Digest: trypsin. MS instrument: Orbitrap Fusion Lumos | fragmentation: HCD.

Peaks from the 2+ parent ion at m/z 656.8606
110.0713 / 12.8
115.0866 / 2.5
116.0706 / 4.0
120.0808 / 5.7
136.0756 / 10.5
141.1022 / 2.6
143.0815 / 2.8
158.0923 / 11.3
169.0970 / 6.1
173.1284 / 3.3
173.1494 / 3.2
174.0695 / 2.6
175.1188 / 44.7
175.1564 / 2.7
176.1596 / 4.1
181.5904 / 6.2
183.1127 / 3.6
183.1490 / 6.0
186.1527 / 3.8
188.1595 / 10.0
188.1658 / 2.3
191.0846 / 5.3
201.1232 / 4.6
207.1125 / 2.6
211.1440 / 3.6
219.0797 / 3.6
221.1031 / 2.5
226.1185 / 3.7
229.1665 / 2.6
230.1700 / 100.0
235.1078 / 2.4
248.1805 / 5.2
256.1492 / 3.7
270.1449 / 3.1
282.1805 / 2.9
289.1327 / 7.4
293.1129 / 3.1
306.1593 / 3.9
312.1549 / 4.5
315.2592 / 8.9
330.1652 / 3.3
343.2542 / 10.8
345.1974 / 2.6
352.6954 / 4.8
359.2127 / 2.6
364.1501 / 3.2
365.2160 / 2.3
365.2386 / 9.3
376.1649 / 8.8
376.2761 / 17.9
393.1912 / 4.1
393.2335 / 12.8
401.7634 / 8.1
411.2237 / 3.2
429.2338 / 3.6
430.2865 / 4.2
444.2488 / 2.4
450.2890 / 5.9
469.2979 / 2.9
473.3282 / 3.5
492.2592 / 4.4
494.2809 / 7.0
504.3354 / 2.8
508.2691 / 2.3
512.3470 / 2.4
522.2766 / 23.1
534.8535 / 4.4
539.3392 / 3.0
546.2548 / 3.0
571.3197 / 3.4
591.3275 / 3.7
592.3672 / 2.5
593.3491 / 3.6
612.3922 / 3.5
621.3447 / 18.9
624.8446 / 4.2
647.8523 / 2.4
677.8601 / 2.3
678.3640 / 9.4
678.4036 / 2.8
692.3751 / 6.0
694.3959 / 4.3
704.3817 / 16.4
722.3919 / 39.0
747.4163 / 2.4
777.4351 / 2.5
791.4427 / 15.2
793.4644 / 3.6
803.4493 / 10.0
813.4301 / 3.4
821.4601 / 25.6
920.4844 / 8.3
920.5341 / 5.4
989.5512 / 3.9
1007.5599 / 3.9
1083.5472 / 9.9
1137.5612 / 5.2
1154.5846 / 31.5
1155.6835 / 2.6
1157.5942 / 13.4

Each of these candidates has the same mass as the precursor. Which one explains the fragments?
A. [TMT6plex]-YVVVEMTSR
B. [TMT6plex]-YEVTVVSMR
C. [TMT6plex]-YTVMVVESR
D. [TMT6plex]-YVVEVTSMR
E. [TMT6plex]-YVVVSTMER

Choice B ([TMT6plex]-YEVTVVSMR).

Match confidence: 0.99
Explained peaks:
| m/z | ion |
|---|---|
| 136.0756 | imm. Y |
| 158.0923 | y1-NH3 |
| 173.1284 | internal VT-CO |
| 175.1188 | y1 |
| 183.1127 | internal VT-H2O |
| 191.0846 | internal SM-CO |
| 201.1232 | internal VT |
| 219.0797 | internal SM |
| 230.1700 | cleaved tag |
| 289.1327 | y2-NH3 |
| 306.1593 | y2 |
| 312.1549 | internal EVT-H2O |
| 330.1652 | internal EVT |
| 365.2386 | a1 |
| 376.1649 | y3-NH3 |
| 393.1912 | y3 |
| 393.2335 | b1 |
| 429.2338 | internal EVTV |
| 492.2592 | y4 |
| 494.2809 | a2 |
| 522.2766 | b2 |
| 591.3275 | y5 |
| 593.3491 | a3 |
| 621.3447 | b3 |
| 647.8523 | p-H2O++ |
| 692.3751 | y6 |
| 694.3959 | a4 |
| 704.3817 | b4-H2O |
| 722.3919 | b4 |
| 791.4427 | y7 |
| 793.4644 | a5 |
| 803.4493 | b5-H2O |
| 821.4601 | b5 |
| 920.4844 | y8 |
| 920.5341 | b6 |
| 989.5512 | b7-H2O |
| 1007.5599 | b7 |